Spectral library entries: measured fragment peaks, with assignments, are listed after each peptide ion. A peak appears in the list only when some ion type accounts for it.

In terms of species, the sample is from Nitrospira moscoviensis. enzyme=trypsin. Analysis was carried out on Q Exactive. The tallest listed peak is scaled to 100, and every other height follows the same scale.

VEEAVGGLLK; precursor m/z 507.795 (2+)
72.081   100% "imm. V"
84.045   6% "imm. E-H2O"
84.081   19% "imm. K-NH3"
86.097   62% "imm. L/I"
102.055   12% "imm. E"
129.102   37% "y1-H2O+"
130.086   12% "y1-NH3+"
147.112   27% "y1+"
157.096   5% "int VG"
201.122   56% "a2+"
228.133   11% "int AVG"
229.117   30% "b2+"
244.163   4% "y5++"
260.194   10% "y2+"
358.159   4% "b3+"
487.322   20% "y5+"
586.385   9% "y6+"
657.417   9% "y7+"
786.469   15% "y8+"
915.505   5% "y9+"
Assignment confidence: 99%

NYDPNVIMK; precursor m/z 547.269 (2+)
84.081   38% "imm. K-NH3"
86.097   100% "imm. L/I"
87.056   26% "a1+"
88.039   47% "imm. D"
104.053   8% "imm. M"
129.102   76% "y1-H2O+"
130.086   38% "y1-NH3+"
136.075   93% "imm. Y"
147.112   59% "y1+"
250.117   77% "a2+"
261.086   23% "b2-NH3+"
278.113   12% "b2+"
278.151   10% "y2+"
311.170   34% "int PNV"
327.128   11% "int DPN"
351.200   16% "y6++"
391.236   9% "y3+"
399.720   21% "y7-H2O++"
424.252   20% "int PNVI"
426.195   15% "int DPNV"
701.393   52% "y6+"
798.429   19% "y7-H2O+"
816.416   10% "y7+"
Assignment confidence: 98%

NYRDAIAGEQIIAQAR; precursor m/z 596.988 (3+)
129.066   13% "int AG"
136.076   30% "imm. Y"
157.134   20% "int AI-CO"
158.092   7% "y1-NH3+"
159.076   10% "int DA-CO"
175.119   37% "y1+"
185.129   10% "int AI"
187.072   26% "int DA"
200.103   8% "int AQ"
240.098   9% "int EQ-H2O"
242.151   9% "int QI"
246.156   9% "y2+"
258.109   13% "int EQ"
315.131   7% "int GEQ"
374.217   17% "y3+"
428.227   8% "y4-NH3+"
445.253   71% "y4+"
549.245   8% "b4+"
558.337   100% "y5+"
620.282   19% "b5+"
671.421   50% "y6+"
705.369   15% "a6+"
733.365   31% "b6+"
776.404   13% "a7+"
782.457   11% "y7-NH3+"
799.481   17% "y7+"
804.400   28% "b7+"
861.422   25% "b8+"
962.473   11% "a9+"
990.466   28% "b9+"
1118.526   27% "b10+"
Assignment confidence: 99%